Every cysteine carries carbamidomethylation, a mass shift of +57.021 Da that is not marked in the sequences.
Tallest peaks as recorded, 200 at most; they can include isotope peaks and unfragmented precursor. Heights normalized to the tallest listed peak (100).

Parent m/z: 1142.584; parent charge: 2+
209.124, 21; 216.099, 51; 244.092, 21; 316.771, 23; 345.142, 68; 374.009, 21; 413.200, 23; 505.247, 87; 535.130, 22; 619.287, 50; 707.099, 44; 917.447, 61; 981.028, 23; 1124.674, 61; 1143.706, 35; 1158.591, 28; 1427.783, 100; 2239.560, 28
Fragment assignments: 505.247: y4; 619.287: y5 +N; 917.447: y8 +GLQ; 1158.591: y10 +LQ; 1427.783: y13 +GLV; 216.099: b2 +TN; 345.142: b3 +E; 244.092: internal-NE
Peptide matches:
1) TNELGDAGVGLVLQGLQNPTCK (0.90)
Molecular formula: C96H162N28O34S
Share of listed intensity explained: 61%
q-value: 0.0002
Species: Rattus norvegicus
Measured neutral mass: 2283.153 Da

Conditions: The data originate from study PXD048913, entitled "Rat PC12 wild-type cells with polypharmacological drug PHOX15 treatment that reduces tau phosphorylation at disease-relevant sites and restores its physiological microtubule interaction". The sample derives from Rattus norvegicus. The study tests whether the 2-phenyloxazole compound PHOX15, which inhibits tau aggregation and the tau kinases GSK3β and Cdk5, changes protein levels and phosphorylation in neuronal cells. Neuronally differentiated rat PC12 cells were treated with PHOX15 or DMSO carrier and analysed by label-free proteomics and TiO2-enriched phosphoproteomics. For digestion, trypsin was used. Spectra from Q Exactive.